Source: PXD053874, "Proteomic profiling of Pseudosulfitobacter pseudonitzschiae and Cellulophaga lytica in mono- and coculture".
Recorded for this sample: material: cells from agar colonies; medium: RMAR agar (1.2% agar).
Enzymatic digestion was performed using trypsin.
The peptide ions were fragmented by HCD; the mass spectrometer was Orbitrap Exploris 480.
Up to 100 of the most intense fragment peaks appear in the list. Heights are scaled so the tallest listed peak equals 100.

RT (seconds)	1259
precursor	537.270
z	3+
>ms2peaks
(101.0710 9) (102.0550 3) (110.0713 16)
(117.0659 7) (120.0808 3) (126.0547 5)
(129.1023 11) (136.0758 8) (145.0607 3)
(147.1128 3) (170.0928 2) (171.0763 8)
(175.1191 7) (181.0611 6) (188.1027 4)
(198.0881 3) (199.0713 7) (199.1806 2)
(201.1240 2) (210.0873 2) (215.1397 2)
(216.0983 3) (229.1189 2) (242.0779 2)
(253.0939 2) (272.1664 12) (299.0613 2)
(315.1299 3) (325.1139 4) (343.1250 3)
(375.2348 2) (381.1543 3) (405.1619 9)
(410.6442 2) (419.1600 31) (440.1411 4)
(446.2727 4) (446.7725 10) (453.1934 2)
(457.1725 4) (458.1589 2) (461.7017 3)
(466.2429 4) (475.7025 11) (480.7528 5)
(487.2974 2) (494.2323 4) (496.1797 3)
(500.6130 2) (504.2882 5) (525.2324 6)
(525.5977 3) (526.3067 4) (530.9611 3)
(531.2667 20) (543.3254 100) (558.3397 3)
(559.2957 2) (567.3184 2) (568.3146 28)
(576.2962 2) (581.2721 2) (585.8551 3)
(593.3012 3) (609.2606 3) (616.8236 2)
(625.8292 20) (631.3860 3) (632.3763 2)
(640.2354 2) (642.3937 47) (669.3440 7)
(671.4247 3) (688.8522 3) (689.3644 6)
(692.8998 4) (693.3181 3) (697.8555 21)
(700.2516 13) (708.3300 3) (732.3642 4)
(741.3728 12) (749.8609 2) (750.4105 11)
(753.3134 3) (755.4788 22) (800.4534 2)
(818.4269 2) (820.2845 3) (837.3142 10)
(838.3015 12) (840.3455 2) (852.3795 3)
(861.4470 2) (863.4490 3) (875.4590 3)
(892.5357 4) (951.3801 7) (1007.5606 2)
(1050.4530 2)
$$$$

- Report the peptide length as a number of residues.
  The peptide is 16 residues long.

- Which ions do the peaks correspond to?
  175.1191 → y1
375.2348 → y3
446.2727 → y4
543.3254 → y5
272.1664 → y5^2
642.3937 → y6
755.4788 → y7
892.5357 → y8
446.7725 → y8^2
1007.5606 → y9
504.2882 → y9^2
568.3146 → y11^2
625.8292 → y12^2
669.3440 → y13^2
697.8555 → y14^2
741.3728 → y15^2
216.0983 → b2
616.8236 → y12-18^2
688.8522 → y14-18^2
732.3642 → y15-18^2
198.0881 → b2-18
199.0713 → b2-17
343.1250 → b4-17
457.1725 → b5-18
700.2516 → b8-18
837.3142 → b9-18
838.3015 → b9-17
419.1600 → b9-18^2
951.3801 → b10-17
475.7025 → b10-18^2
1050.4530 → b11-17
525.2324 → b11-18^2
101.0710 → a1
188.1027 → a2
531.2667 → precursor-18^3
117.0659 → int(SG-28)
145.0607 → int(SG)
201.1240 → int(SL)
253.0939 → int(DH)
381.1543 → int(GADH)
110.0713 → imm H

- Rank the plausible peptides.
  QSGSDGADHIVPASLR
Match confidence: confident, 99%

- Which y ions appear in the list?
  y1, y3, y4, y5, y6, y7, y8, y9, y11, y12, y13, y14 and y15.